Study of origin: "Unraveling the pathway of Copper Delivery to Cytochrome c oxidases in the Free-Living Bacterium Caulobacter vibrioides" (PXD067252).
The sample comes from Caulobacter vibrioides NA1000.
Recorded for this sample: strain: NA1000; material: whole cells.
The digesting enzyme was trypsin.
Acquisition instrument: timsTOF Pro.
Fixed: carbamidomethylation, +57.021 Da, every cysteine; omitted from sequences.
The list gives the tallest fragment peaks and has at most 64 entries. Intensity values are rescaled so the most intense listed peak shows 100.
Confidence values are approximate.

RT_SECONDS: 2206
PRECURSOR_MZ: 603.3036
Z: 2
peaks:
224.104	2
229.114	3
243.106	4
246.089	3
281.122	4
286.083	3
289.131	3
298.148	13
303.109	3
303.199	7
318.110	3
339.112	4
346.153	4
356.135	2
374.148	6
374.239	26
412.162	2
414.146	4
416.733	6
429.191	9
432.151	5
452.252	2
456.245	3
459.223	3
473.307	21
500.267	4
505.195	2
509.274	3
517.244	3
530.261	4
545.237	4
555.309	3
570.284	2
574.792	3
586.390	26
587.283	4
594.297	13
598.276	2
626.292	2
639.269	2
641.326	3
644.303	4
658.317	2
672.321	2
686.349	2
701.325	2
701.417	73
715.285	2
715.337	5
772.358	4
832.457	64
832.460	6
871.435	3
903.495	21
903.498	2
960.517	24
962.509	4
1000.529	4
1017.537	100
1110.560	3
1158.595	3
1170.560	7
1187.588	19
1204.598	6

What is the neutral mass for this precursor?
1204.593 Da = 2 × (m/z − 1.00728).

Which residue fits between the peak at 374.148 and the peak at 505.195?
The spacing of 131.047 matches methionine (M), whose residue mass is 131.040.

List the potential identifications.
GMGGAMDLVAGVK
Match probability: 0.99

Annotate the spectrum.
246.089 b(3), 303.109 b(4), 303.199 y(3), 318.110 int(AMD), 346.153 a(5), 356.135 b(5)-H2O, 374.148 b(5), 374.239 y(4), 416.733 y(8)++, 452.252 y(9)++, 459.223 int(MDLV), 473.307 y(5), 500.267 y(11)-H2O++, 505.195 b(6), 509.274 y(11)++, 574.792 y(12)++, 586.390 y(6), 594.297 precursor-H2O++, 701.417 y(7), 715.285 b(8)-H2O, 832.460 y(8), 903.498 y(9), 960.517 y(10), 1017.537 y(11)

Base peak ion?
m/z 1017.537 corresponds to y(11), i.e. the last 11 residues (GGAMDLVAGVK), charge 1+.

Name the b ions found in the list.
b3, b4, b5 and b6.

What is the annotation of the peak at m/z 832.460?
Assignment for m/z 832.460: y(8), i.e. the last 8 residues (MDLVAGVK), charge 1+.